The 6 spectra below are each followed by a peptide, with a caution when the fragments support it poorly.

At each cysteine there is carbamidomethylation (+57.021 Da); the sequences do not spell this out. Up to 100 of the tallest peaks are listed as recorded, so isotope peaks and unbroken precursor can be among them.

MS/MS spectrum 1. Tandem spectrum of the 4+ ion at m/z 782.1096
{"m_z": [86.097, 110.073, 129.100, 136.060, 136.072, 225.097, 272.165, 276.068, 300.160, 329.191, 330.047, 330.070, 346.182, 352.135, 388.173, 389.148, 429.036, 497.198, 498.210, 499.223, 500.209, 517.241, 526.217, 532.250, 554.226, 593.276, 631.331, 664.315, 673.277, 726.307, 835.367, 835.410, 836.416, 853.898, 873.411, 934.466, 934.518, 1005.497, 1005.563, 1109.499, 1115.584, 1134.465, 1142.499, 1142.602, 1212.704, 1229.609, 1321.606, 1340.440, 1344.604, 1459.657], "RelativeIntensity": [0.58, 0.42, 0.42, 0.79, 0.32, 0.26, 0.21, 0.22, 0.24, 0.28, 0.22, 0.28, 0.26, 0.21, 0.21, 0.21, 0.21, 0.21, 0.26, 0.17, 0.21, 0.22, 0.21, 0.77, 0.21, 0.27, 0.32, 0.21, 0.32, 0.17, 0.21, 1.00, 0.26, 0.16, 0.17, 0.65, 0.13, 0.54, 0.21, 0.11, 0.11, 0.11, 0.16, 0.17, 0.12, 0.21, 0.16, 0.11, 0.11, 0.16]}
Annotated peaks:
346.182: y3
532.250: y5
835.410: y8
934.466: y9
1005.497: y10
1229.609: y12
1344.604: y13
1459.657: y14
1321.606: b12
664.315: y13-NH3++
129.100: a2
389.148: internal-CDL
86.097: immonium L/I
110.073: immonium H
836.416: y8 iso1
Likeliest peptide: GVCDLADKYDALVM[Oxidation]VDDSHAVGFVGENGR
Reliability: 90%
Backbone bonds with an ion: 9 of 28 | Protein: 2-amino-3-ketobutyrate coenzyme A ligase (kbl, P0AB78) | Protein positions: 195-223 | Order taken from the database: G1-L12, V13-V15, S18-H19, G22-V24, G25-E26, N27-R29

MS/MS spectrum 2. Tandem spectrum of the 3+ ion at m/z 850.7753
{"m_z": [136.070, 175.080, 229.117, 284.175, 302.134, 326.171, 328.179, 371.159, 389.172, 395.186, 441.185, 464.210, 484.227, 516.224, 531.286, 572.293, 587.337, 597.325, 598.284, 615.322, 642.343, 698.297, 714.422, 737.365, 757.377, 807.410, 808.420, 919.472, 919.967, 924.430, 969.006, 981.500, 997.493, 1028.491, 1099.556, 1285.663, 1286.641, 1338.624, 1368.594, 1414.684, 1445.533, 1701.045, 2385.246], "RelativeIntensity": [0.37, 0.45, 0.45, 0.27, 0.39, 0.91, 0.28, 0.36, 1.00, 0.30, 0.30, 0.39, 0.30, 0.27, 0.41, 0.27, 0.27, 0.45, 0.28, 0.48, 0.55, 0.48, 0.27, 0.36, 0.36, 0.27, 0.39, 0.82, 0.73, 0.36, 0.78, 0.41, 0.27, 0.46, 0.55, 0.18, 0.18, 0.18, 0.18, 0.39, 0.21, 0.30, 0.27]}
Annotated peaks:
284.175: y2
642.343: y5
1099.556: y10
1285.663: y12
1414.684: y13
389.172: b4
714.422: b7
371.159: b4-H2O
597.325: b6-H2O
326.171: internal-PDL
Likeliest peptide: SSVDILVPDLPESVADATVATWHK
Reliability: 90%
Backbone bonds with an ion: 7 of 23 | Protein: Dihydrolipoyllysine-residue succinyltransferase component of 2-oxoglutarate dehydrogenase complex (sucB, P0AFG7) | Protein positions: 2-25 | Order taken from the database: S1-D4, I5-V7, P8-P11, S13-V14, A15-V19, A20-W22, H23-K24

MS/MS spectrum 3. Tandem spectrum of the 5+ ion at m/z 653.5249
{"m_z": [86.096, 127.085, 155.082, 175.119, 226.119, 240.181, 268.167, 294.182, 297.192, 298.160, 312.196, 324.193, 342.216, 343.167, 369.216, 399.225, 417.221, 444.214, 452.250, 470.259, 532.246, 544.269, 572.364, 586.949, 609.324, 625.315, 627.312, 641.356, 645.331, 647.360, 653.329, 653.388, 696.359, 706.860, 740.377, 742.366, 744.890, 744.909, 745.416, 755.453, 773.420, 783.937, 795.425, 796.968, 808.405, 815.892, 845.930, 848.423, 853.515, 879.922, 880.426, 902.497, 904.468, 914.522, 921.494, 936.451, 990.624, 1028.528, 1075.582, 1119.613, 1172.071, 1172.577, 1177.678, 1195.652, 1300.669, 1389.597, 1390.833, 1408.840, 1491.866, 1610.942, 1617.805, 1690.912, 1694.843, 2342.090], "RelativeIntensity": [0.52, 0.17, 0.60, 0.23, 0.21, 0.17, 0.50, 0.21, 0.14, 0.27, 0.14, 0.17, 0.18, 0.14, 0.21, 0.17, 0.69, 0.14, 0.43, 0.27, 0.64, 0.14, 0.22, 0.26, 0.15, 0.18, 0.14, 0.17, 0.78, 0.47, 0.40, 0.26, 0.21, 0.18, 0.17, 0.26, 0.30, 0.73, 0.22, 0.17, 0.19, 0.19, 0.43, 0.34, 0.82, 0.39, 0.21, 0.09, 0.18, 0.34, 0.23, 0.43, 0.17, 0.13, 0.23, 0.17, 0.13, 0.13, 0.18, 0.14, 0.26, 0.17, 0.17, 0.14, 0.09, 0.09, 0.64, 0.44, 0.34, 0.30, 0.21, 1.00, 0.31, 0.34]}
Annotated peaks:
175.119: y1
417.221: y4
532.246: y5
645.331: y6
808.405: y7
921.494: y8
742.366: b12++
815.892: b13++
544.269: b13+++
879.922: b14++
586.949: b14+++
936.451: b15++
1172.071: b19++
343.167: y3-NH3
627.312: y6-H2O
904.468: y8-NH3
1694.843: b14-CH4SO
86.096: immonium L/I
880.426: b14++ iso1
1172.577: b19++ iso1
Likeliest peptide: RFPLHEM[Oxidation]RDDVAFQIINDELYLDGNAR
Reliability: 90%
Backbone bonds with an ion: 10 of 26 | Order taken from the database: R1-A12, I16-E19, G24-A26

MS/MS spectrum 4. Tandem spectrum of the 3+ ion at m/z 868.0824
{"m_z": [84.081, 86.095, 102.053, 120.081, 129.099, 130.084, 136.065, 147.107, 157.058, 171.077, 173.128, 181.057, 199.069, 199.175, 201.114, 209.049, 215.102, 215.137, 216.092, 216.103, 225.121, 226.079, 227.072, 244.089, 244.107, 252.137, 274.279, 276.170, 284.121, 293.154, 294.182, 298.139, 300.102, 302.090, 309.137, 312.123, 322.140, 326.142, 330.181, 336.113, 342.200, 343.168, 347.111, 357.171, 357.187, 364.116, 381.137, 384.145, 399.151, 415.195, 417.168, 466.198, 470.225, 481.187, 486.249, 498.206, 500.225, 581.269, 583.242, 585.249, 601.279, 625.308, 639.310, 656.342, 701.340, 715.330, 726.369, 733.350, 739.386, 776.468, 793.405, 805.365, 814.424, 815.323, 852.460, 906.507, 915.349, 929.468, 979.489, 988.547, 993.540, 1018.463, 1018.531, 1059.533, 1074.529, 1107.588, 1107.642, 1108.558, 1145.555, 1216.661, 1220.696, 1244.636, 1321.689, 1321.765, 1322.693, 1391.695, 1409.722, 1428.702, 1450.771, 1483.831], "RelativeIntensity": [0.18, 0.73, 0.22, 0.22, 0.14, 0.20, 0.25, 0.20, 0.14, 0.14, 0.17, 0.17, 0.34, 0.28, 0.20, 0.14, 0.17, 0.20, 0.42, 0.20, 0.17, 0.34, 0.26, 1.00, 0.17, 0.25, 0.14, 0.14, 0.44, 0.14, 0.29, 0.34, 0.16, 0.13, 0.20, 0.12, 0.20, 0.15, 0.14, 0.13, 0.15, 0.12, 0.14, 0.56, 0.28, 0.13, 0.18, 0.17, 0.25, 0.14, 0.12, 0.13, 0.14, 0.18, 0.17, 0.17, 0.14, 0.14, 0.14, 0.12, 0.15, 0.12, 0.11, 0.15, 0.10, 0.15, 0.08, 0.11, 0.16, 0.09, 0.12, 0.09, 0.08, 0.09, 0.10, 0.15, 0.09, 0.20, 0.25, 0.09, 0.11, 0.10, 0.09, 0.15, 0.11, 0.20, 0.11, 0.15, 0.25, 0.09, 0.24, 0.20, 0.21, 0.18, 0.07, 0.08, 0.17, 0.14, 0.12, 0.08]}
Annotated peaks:
294.182: y2
793.405: y6
906.507: y7
993.540: y8
1107.588: y9
701.340: y11++
244.089: b2
357.171: b3
130.084: y1-NH3
276.170: y2-H2O
1074.529: y19-H3PO4++
226.079: b2-H2O
342.200: internal-LLD
84.081: immonium K-NH3
86.095: immonium L/I
102.053: immonium E
120.081: immonium F
Likeliest peptide: NELLDVSDVSET[Phospho]INSIREDVFK
Reliability: 55%
Runners-up: NELLDVSDVS[Phospho]ETINSIREDVFK (20%); NELLDVS[Phospho]DVSETINSIREDVFK (10%)
Too few site-determining ions to place the modification firmly.
Protein: Protein translocase subunit SecA (secA, Q8X996) | Protein positions: 664-685

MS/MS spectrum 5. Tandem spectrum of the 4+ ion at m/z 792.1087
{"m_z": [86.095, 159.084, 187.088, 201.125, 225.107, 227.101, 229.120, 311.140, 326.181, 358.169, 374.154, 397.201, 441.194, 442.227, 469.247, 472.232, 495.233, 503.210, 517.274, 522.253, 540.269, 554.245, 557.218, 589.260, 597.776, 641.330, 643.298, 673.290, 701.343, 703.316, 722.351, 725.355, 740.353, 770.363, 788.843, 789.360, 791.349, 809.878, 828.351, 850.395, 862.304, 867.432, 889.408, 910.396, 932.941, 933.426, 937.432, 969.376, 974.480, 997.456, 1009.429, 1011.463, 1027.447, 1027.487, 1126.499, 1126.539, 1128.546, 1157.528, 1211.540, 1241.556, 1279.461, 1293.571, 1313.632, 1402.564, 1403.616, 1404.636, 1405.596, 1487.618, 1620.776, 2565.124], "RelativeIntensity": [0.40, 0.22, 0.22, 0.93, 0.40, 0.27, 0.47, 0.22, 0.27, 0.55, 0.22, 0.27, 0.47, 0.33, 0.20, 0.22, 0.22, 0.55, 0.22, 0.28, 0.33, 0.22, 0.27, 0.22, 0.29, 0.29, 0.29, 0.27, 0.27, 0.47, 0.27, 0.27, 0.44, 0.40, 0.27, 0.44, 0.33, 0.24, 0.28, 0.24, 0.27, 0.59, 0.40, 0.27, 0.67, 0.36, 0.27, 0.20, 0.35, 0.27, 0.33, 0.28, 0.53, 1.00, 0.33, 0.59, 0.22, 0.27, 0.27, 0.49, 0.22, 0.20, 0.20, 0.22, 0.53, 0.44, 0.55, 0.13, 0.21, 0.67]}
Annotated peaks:
867.432: y6
1126.539: y8
1241.556: y9
809.878: y12++
229.120: b2
358.169: b3
722.351: b7
1027.447: b10
850.395: y6-NH3
1009.429: b10-H2O
1011.463: b19-H2O++
201.125: a2
86.095: immonium L/I
Likeliest peptide: DLELGGHM[Oxidation]ASFQSSATIYDVCFNHFFR
Reliability: 90%
Backbone bonds with an ion: 8 of 26 | Protein: Pyruvate dehydrogenase E1 component (aceE, P0AFG9) | Protein positions: 101-127 | Order taken from the database: D1-L2, L4-H7, M8-S10, F11-A15, T16-Y18, V20-C21, F22-R27

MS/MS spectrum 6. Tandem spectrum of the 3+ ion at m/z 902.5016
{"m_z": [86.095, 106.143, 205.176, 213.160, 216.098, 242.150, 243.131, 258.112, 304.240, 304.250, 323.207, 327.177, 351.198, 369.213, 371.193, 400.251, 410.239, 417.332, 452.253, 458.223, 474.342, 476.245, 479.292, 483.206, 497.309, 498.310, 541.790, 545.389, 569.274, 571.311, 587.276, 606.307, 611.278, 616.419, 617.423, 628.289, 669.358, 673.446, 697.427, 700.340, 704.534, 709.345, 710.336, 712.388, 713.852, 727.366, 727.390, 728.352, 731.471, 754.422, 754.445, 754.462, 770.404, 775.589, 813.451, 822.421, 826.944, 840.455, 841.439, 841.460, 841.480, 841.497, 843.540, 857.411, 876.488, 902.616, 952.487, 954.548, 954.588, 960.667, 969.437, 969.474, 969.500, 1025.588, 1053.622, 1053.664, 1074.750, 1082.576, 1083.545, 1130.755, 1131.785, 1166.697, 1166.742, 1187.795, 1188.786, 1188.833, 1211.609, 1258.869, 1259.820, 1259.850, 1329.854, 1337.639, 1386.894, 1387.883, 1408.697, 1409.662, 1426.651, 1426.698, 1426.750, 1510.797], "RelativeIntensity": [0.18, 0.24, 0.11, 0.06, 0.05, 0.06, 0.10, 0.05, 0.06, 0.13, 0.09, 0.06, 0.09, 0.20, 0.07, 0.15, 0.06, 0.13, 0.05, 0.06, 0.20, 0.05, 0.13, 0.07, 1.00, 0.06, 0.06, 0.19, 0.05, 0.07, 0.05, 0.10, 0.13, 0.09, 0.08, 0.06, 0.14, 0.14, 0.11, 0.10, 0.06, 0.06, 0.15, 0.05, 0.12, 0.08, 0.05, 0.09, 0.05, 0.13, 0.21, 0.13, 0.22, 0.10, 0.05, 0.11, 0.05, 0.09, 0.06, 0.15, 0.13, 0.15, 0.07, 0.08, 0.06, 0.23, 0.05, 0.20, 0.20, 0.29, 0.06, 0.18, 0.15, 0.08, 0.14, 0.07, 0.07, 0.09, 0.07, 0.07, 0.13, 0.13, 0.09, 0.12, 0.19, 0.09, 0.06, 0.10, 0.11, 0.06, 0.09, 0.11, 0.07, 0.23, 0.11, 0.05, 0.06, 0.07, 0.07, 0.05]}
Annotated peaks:
400.251: y4
497.309: y5
697.427: y7
754.445: y8
841.480: y9
954.548: y10
1053.622: y11
1166.697: y12
242.150: b2
371.193: b3
628.289: b5
727.366: b6
840.455: b7
969.500: b8
1082.576: b9
1211.609: b10
1426.698: b13
369.213: y8-NH3++
483.206: b4-NH3
611.278: b5-NH3
709.345: b6-H2O
710.336: b6-NH3
822.421: b7-H2O
1337.639: b12-H2O
1408.697: b13-H2O
1409.662: b13-NH3
216.098: internal-SGA
86.095: immonium L/I
498.310: y5 iso1
Likeliest peptide: QLEEQVLEIESGAILVISGSLPPGVK
Reliability: 99%
Backbone bonds with an ion: 17 of 25 | Protein: ATP-dependent 6-phosphofructokinase isozyme 2 (pfkB, P06999) | Protein positions: 120-145 | Order taken from the database: Q1-L2, E4-Q5, S11-A13, S20-L21, P23-K26

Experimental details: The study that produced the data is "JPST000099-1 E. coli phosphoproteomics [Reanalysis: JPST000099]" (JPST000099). The sample comes from Escherichia coli. Proteolytic enzyme: trypsin. These spectra were measured on TripleTOF 5600.